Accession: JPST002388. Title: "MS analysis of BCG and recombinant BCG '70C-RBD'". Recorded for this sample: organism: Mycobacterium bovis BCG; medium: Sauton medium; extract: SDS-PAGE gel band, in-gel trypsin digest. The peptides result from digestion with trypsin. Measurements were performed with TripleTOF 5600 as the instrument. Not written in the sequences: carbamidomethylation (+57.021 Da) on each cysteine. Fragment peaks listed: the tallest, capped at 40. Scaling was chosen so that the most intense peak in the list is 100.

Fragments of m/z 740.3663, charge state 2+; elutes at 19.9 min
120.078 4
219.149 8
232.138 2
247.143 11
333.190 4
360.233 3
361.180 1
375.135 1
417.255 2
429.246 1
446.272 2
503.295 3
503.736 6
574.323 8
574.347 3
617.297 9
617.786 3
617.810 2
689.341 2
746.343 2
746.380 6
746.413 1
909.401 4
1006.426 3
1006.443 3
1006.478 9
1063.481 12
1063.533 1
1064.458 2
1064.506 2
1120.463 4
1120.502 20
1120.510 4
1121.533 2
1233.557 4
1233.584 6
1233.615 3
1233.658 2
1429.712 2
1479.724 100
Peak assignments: 232.138 = y2 +GR, 333.190 = y3 +T, 446.272 = y4 +L, 503.295 = y5 +G, 574.323 = y6 +A, 689.341 = y7 +D, 746.380 = y8 +G, 909.401 = y9 +M[+31.9898], 1006.478 = y10 +P, 503.736 = y10++, 1063.481 = y11 +G, 1120.502 = y12 +G, 1233.584 = y13 +L, 617.297 = y13++, 247.143 = b2 +FV, 360.233 = b3 +L, 417.255 = b4 +G, 429.246 = y4-NH3, 219.149 = a2, 1479.724 = precursor, 375.135 = int. GGPM[+31.9898], 120.078 = imm F
Rank 1: FVLGGPM[+31.9898]GDAGLTGR, probability 0.90
Modifications: dioxidation on M7
Molecular formula: C63H102N18O21S
Theoretical neutral mass: 1478.7188 Da
Share of listed intensity explained: 84%
Backbone bonds with an ion: 12 of 14
Measured neutral mass: 1478.718 Da
Order taken from the database: F1-V2, G14-R15